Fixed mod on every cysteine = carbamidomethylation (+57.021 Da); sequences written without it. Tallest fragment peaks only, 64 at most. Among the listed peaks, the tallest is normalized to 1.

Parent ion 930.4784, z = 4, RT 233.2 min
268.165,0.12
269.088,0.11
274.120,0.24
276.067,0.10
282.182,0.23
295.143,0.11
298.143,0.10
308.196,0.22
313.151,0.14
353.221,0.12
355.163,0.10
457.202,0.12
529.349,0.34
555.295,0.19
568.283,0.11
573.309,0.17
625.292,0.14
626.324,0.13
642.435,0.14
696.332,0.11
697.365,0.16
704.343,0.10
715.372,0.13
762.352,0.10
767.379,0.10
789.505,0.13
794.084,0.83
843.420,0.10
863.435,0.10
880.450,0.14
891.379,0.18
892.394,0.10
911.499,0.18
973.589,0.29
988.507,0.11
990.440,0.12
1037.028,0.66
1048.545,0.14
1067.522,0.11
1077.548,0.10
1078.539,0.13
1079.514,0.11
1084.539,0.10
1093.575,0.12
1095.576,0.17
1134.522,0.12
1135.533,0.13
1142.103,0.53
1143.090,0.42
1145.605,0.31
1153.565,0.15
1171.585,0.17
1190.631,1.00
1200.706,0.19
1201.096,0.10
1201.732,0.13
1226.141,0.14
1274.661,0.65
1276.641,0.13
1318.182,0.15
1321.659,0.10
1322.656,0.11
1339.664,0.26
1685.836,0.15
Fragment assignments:
ion	m/z
y5	529.349
y6	642.435
y7	789.505
y9	973.589
y11	1200.706
y17^2	988.507
y18^2	1037.028
y19^2	1093.575
y20^2	1142.103
y21^2	1190.631
y21^3	794.084
y22^2	1226.141
y23^2	1274.661
y24^2	1318.182
b6	573.309
b8	715.372
b12	1084.539
b13	1171.585
b15	1339.664
b3-H2O	274.120
b6-H2O	555.295
b7-H2O	626.324
b8-H2O	697.365
b12-NH3	1067.522
b13-H2O	1153.565
b15-H2O	1321.659
b15-NH3	1322.656
PLA internal	282.182
PSQ-H2O internal	295.143
PPL internal	308.196
PSQ internal	313.151
PLAA internal	353.221
Candidate peptides:
  GSFPLAAAGPSQSPAPPLPEEDRMDLNPSFLGIALR	90%
Formula: C166H260N44O51S | Theoretical neutral mass: 3717.8825 Da | Precursor error: +0.5 ppm | Matched intensity: 65% | Measured neutral mass: 3717.884 Da

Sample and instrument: The material is from Homo sapiens. Conditions of this sample: material: cell line; strain: OVCAR5. Digestion enzyme: trypsin. How were the ions fragmented? By HCD.